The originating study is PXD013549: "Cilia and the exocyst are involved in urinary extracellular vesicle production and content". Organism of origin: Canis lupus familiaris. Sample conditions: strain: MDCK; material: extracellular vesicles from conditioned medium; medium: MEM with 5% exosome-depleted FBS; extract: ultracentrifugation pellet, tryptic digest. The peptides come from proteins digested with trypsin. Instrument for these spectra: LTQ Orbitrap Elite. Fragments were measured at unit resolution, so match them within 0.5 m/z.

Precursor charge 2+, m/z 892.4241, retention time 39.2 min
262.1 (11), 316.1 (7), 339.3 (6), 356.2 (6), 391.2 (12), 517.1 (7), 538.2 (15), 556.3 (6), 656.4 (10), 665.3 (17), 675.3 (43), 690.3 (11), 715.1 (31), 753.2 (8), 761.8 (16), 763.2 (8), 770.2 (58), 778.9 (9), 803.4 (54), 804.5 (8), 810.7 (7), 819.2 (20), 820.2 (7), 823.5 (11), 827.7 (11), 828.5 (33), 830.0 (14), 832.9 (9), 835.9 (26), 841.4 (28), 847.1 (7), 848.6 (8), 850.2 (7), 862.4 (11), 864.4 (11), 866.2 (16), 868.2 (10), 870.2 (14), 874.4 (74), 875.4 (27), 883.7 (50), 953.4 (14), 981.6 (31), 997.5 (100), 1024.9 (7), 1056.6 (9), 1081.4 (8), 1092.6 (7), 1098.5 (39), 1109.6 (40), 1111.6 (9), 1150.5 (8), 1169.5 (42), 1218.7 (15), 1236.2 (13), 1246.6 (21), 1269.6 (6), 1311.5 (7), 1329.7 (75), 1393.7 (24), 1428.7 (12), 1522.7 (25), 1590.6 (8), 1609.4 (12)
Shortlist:
- LNQVC[Carbamidomethyl]ATH[Carbamidomethyl]QHFESR	strong, 90%
Precursor error: +6.5 ppm
Share of listed intensity explained: 57%
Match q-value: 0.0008
Protein: Unconventional myosin-Ib (MYO1B, A0A8C0YZX8)
Location: 510-523
Protein's organism: Canis lupus
Order not fixed by the main ion series: S13-R14
Fragment ions:
  262.1 y2
  339.3 b3-NH3
  356.2 b3
  391.2 y3
  538.2 y4
  656.4 y10-H2O++
  665.3 y10++
  675.3 y5
  715.1 y11++
  778.9 y12++
  803.4 y6
  804.5 y6 13C
  835.9 y13++
  883.7 prec-H2O++
  981.6 b8
  997.5 y7
  1092.6 b9-NH3
  1098.5 y8
  1109.6 b9
  1169.5 y9
  1246.6 b10
  1311.5 y10-H2O
  1329.7 y10
  1393.7 b11
  1428.7 y11
  1522.7 b12